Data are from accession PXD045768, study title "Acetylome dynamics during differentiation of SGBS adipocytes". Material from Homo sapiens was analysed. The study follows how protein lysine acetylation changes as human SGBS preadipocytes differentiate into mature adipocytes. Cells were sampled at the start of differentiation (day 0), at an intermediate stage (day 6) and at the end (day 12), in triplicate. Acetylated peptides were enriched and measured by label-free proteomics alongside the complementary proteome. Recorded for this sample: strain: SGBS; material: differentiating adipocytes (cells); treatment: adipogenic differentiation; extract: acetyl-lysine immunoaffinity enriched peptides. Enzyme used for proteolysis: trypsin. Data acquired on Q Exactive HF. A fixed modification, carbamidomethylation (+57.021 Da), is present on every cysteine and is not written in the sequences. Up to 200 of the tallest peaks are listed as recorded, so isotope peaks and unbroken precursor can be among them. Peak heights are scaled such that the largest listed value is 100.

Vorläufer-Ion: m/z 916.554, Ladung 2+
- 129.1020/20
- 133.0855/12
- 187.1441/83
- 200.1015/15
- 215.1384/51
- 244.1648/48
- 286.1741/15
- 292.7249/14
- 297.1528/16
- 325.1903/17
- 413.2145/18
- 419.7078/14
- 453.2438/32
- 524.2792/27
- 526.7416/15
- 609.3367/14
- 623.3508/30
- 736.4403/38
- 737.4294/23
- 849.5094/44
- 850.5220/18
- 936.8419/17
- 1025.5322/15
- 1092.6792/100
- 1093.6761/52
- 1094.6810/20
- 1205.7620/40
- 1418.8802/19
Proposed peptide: TIAQGGVLPNIQAVLLPK
Probability correct: 0.90
Also possible: -
Modifications: none
Formula: C84H146N22O23
Intensity explained: 69%
Bonds covered: 6 of 17
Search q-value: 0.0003
Observed mass: 1831.093 Da
Order not shown by the fragments: T1-I2, G5-V7, P9-L16, P17-K18
Peaks accounted for: 129.10 y(1)-H2O+ | 187.14 a(2)+ | 200.10 int. AQ | 215.14 b(2)+ | 244.16 y(2)+ | 286.17 b(3)+ | 453.24 b(5)-H2O+ | 524.28 int. PNIQA | 609.34 b(7)-H2O+ | 623.35 int. PNIQAV | 1092.68 y(10)+ | 1093.68 y(10)+ iso1 | 1094.68 y(10)+ iso2 | 1205.76 y(11)+ | 1418.88 y(14)+